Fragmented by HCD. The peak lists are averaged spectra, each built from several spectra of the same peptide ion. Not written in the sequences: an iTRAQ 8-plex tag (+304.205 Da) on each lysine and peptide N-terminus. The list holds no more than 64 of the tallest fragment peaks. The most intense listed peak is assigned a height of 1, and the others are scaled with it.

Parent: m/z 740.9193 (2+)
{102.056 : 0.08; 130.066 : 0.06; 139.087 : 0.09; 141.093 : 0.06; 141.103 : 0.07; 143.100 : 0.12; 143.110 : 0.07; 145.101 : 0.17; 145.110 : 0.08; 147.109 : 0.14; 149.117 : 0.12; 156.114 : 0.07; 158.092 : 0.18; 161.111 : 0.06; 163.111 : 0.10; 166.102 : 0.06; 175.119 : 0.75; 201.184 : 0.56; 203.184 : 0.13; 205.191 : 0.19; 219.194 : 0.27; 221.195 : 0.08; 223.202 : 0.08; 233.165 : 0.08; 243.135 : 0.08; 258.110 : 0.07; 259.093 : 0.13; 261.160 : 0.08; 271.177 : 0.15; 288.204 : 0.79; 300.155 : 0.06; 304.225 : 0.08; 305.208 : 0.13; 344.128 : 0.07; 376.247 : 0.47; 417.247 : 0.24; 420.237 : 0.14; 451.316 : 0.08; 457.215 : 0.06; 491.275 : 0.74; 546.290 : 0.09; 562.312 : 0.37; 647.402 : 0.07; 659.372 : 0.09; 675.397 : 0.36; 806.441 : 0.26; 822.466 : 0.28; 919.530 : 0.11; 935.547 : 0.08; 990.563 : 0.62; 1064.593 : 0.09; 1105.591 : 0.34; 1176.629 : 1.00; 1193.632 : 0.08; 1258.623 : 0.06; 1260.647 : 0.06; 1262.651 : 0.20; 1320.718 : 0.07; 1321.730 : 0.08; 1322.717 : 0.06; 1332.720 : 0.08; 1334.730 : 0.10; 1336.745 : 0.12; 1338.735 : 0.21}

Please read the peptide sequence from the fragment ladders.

The precursor, m/z 740.9193 with charge state 2+, has neutral mass 1479.824 Da.

The y ions, taken from the C-terminus, build up from water plus a proton (19.018):
y1 175.119: +156.101 = R
y2 288.204: +113.085 = L/I
y3 417.247: +129.043 = E
y4 546.290: +129.043 = E
y5 659.372: +113.082 = L/I
y6 806.441: +147.069 = F
y7 919.530: +113.089 = L/I
y8 990.563: +71.033 = A
y9 1105.591: +115.028 = D
From the final y ion to the whole peptide (MH+): 375.24 = A with the terminal +304.21

b ions, from the N-terminus, starting at a proton (1.007):
b1 376.247: +375.240 = A with the terminal +304.21
b2 491.275: +115.028 = D
b3 562.312: +71.037 = A
b4 675.397: +113.085 = L/I
b5 822.466: +147.069 = F
b6 935.547: +113.081 = L/I
b7 1064.593: +129.046 = E
b8 1193.632: +129.039 = E
The last b ion falls 269.19 short of MH+ minus water, which corresponds to a gap that may be L/I + R (this step gives no order)

ADAIFIEELR is the matched peptide, and its calculated mass is 1479.824 Da. Caveat: nothing in these steps tells L from I.

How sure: 99%
Peak assignments: 102.056: immonium E; 158.092: y1-NH3; 175.119: y1; 233.165: int. IF-CO; 243.135: int. IE; 259.093: int. EE; 261.160: int. IF; 271.177: y2-NH3; 288.204: y2; 300.155: int. DAI; 305.208: cleaved tag; 376.247: b1; 417.247: y3; 491.275: b2; 546.290: y4; 562.312: b3; 647.402: a4; 659.372: y5; 675.397: b4; 806.441: y6; 822.466: b5; 919.530: y7; 935.547: b6; 990.563: y8; 1064.593: b7; 1105.591: y9; 1193.632: b8